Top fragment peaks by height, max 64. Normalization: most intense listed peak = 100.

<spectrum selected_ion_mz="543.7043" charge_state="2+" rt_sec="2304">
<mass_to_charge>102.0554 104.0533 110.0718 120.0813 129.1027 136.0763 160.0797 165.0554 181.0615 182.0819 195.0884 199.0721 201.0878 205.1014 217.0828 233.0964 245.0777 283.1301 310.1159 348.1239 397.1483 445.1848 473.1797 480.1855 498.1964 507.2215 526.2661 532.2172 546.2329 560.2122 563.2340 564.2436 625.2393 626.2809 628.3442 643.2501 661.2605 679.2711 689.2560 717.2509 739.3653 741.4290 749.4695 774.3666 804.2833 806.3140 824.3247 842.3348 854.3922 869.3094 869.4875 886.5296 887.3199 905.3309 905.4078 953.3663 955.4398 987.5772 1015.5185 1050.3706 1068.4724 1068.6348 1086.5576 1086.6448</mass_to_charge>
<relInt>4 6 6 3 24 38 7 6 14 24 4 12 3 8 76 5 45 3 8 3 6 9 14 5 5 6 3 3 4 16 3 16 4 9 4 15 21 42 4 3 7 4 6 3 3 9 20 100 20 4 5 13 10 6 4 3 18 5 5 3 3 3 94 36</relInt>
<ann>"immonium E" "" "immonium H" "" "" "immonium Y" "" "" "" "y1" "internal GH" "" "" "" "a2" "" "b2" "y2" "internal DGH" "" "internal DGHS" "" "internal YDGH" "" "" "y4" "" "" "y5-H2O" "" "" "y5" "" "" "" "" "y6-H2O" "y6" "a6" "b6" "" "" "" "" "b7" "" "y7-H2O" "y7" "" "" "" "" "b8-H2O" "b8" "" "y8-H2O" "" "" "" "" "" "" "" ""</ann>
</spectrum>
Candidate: DEYDGHSTY (confidence 0.99)
Modifications: none
Chemical formula: C46H59N11O20
Monoisotopic mass: 1085.3938 Da
Precursor mass error: +0.2 ppm
Cleavages seen: 7 of 8
Protein match: Flavin reductase (NADPH) (BLVRB, P30043)
Residues whose order the peaks leave open: D1-E2
Further peaks fit a co-eluting peptide: MTDIKNDSY [z=2] - b2 = 233.0964; b3 = 348.1239; y5 = 626.2809; y6 = 739.3653; y7 = 854.3922; b8 = 905.4078; y8 = 955.4398

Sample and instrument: This one is from Homo sapiens. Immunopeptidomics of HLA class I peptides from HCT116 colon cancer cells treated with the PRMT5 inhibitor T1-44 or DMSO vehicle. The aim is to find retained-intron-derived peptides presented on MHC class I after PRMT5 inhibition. Recorded for this sample: strain: HCT116; material: colon cancer cells. Data were acquired on peptides that had not been treated with a protease. Measurements were performed with Orbitrap Fusion Lumos as the instrument.